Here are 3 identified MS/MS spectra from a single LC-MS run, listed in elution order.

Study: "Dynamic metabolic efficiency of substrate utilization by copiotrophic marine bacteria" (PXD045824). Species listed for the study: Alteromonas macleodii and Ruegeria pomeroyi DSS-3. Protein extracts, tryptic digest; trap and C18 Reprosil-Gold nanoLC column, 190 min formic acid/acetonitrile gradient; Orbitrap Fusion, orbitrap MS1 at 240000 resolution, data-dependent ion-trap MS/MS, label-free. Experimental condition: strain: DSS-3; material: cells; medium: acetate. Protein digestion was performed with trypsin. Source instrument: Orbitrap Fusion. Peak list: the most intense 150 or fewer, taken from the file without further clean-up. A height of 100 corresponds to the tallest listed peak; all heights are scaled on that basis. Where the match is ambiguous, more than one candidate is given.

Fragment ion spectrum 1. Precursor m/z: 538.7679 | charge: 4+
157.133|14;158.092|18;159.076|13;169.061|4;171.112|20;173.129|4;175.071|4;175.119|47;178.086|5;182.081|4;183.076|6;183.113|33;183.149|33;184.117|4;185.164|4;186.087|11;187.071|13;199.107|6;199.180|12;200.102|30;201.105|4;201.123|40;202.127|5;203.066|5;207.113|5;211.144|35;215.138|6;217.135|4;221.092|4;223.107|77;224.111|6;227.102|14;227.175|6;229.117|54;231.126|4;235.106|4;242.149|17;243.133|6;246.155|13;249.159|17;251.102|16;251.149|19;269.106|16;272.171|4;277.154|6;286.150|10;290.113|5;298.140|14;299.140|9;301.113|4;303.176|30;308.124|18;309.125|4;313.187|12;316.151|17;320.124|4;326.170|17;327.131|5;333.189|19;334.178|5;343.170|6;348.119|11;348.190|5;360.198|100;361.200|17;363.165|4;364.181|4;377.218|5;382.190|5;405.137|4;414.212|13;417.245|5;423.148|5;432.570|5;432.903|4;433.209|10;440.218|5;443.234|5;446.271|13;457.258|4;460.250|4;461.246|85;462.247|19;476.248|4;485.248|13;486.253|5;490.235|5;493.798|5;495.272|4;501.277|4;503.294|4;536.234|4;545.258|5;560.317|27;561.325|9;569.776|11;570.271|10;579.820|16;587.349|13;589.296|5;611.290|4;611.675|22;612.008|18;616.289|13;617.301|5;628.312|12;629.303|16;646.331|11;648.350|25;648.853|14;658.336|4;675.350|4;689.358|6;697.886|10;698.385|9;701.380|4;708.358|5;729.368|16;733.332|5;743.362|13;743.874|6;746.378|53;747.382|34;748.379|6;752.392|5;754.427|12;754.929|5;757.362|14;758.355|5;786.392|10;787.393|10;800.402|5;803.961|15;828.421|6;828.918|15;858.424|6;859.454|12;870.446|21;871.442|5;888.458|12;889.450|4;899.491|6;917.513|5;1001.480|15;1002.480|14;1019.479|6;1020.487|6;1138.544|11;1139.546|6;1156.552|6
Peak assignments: {"360.198": "y4+", "461.246": "y5+", "223.107": "int. SY-CO", "229.117": "b2+", "175.119": "y1+", "201.123": "a2+", "303.176": "y3+", "870.446": "y9-H2O+", "171.112": "int. GL", "251.149": "int. LH", "462.247": "y5+ isotope", "158.092": "y1-NH3+", "308.124": "int. SYG", "361.200": "y4+ isotope", "242.149": "int. GLA", "316.151": "b3+", "249.159": "int. YL-CO", "269.106": "int. HM", "251.102": "int. SY", "629.303": "y7-NH3+", "1001.480": "y10-H2O+", "828.918": "y16-NH3++", "1002.480": "y10-H2O+ isotope", "298.140": "b3-H2O+", "757.362": "y8-H2O+", "246.155": "y2+", "743.362": "y14-H2O++", "485.248": "int. AYLH", "159.076": "int. TG", "414.212": "int. YLH", "187.071": "int. EG", "888.458": "y9+", "628.312": "y7-H2O+", "186.087": "int. GQ", "569.776": "y11-H2O++", "646.331": "y7+", "1138.544": "y11-H2O+", "286.150": "y3-NH3+", "743.874": "y14-NH3++", "343.170": "y4-NH3+", "1139.546": "y11-H2O+ isotope", "1019.479": "y10+", "224.111": "int. SY-CO isotope", "828.421": "y16-H2O++", "1020.487": "y10+ isotope", "215.138": "int. IE-CO", "277.154": "int. YL", "243.133": "int. IE", "689.358": "b12++", "1156.552": "y11+", "871.442": "y9-H2O+ isotope", "382.190": "int. LHM", "589.296": "y6+", "758.355": "y8-NH3+", "423.148": "int. DSYG", "334.178": "int. YGL", "486.253": "int. AYLH isotope", "443.234": "y5-H2O+", "207.113": "int. AY-CO", "348.190": "int. LAY", "202.127": "a2+ isotope", "800.402": "y15-NH3++", "203.066": "int. DS", "290.113": "int. SYG-H2O", "235.106": "int. AY", "231.126": "y5++", "536.234": "b5+", "309.125": "int. SYG isotope", "495.272": "int. LHMI", "175.071": "int. DS-CO", "169.061": "int. EG-H2O", "221.092": "int. YG"}
Peptide matches: {"LDSYGLAYLHMIEGQTGGAR": "very high"}
Error: +0.3 ppm
Order not shown by the fragments: L1-D2, Y4-G5, L6-L9
Looks chimeric with: AQILYYIGENLSAR (3+, m/z 537.62): b2+ 200.102, b3+ 313.187, y3+ 333.189, y4+ 446.271, y5+ 560.317, y7+ 746.378, b6+ 752.392

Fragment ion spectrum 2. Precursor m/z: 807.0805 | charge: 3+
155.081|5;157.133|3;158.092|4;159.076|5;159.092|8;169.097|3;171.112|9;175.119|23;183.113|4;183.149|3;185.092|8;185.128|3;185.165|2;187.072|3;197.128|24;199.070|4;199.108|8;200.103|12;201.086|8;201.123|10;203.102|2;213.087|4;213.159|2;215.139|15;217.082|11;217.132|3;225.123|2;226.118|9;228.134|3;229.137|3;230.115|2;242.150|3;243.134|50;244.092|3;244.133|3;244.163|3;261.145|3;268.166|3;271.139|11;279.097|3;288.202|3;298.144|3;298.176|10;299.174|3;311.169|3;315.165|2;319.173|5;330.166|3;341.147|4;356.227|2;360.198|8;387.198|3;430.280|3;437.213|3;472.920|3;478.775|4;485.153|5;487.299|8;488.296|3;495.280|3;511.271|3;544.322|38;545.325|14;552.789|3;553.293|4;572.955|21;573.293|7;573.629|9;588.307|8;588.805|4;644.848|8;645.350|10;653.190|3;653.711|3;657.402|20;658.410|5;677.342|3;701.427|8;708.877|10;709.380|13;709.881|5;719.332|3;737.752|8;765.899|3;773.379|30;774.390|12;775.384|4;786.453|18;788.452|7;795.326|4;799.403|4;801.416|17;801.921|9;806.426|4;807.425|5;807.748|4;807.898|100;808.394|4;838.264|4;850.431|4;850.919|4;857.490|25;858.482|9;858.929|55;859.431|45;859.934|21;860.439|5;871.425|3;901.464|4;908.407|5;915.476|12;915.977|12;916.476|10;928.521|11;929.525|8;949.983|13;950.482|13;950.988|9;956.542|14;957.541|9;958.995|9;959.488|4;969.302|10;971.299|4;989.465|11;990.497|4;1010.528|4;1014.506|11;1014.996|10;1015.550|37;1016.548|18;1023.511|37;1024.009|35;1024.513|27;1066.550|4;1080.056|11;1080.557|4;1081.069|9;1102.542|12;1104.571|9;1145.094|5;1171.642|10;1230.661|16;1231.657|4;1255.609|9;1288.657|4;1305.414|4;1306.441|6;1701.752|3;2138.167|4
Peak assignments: {"858.929": "b16++", "243.134": "y2-H2O+", "859.431": "b16++ isotope", "1023.511": "b19++", "1024.009": "b19++ isotope", "1024.513": "b19++ 2nd isotope", "859.934": "b16++ 2nd isotope", "801.416": "b15++", "950.482": "b18-H2O++ isotope", "709.380": "b12++ isotope", "949.983": "b18-H2O++", "915.977": "b17++ isotope", "915.476": "b17++", "1014.506": "b19-H2O++", "1080.056": "b20++", "708.877": "b12++", "645.350": "b11++ isotope", "916.476": "b17++ 2nd isotope", "958.995": "b18++", "801.921": "b15++ isotope", "1104.571": "b9+", "950.988": "b18-H2O++ 2nd isotope", "159.092": "immonium W", "644.848": "b11++", "588.307": "b10++", "709.881": "b12++ 2nd isotope", "860.439": "b16++ 3rd isotope", "775.384": "y15-H2O++", "588.805": "b10++ isotope", "553.293": "b9++ isotope", "1080.557": "b20++ isotope", "765.899": "b14++", "437.213": "int. HDAI", "330.166": "int. ISE", "552.789": "b9++", "299.174": "int. IQG", "261.145": "y2+", "244.092": "int. GAD", "495.280": "b8++"}
Peptide matches: {"GRKPQWVHDAIQGGADISELEI": "very high"}
Error: -3.9 ppm
Order not shown by the fragments: G1-H8, E21-I22

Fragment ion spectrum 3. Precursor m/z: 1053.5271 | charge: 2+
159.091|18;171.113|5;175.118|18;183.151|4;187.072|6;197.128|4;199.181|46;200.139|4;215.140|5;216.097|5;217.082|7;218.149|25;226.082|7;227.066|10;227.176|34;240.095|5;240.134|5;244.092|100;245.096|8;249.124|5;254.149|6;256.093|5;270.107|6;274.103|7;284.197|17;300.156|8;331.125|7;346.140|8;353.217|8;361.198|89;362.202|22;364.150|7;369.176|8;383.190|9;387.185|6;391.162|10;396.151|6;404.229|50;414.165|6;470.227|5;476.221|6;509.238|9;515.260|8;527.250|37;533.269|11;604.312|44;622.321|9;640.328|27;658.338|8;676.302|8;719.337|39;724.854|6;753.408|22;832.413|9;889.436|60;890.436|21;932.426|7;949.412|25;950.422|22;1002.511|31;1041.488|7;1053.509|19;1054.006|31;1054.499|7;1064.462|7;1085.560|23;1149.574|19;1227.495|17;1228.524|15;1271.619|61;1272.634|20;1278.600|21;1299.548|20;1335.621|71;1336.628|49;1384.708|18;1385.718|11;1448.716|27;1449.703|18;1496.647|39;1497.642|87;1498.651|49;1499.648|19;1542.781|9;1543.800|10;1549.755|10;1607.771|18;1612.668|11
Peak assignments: {"1335.621": "y12+", "1271.619": "y12-CH4SO+", "889.436": "y8+", "404.229": "y3+", "1336.628": "y12+ isotope", "199.181": "a2+", "604.312": "y5+", "719.337": "y6+", "227.176": "b2+", "1002.511": "y9+", "640.328": "b7-H2O+", "1448.716": "y13+", "218.149": "y2+", "1085.560": "y10-CH4SO+", "753.408": "b8-H2O+", "890.436": "y8+ isotope", "1278.600": "y11+", "1272.634": "y12-CH4SO+ isotope", "1149.574": "y10+", "159.091": "immonium W", "1384.708": "y13-CH4SO+", "284.197": "b3+", "1385.718": "y13-CH4SO+ isotope", "533.269": "y4+", "1549.755": "y14+", "832.413": "y7+", "1542.781": "y15-CH4SO+", "658.338": "b7+", "353.217": "b4-H2O+", "515.260": "y4-H2O+", "300.156": "int. LGE", "274.103": "int. GSE", "331.125": "int. GSEG", "217.082": "int. SE", "187.072": "int. EG", "724.854": "y13++", "387.185": "int. LGSE", "171.113": "int. LG", "256.093": "int. GSE-H2O", "215.140": "int. TL", "197.128": "int. TL-H2O", "200.139": "y2-H2O+"}
Peptide matches: {"ILGSEGTLGEM[+15.9949]LGLDAEWAK": "very high"}
Error: +2.2 ppm
Order not shown by the fragments: S4-G6, A19-K20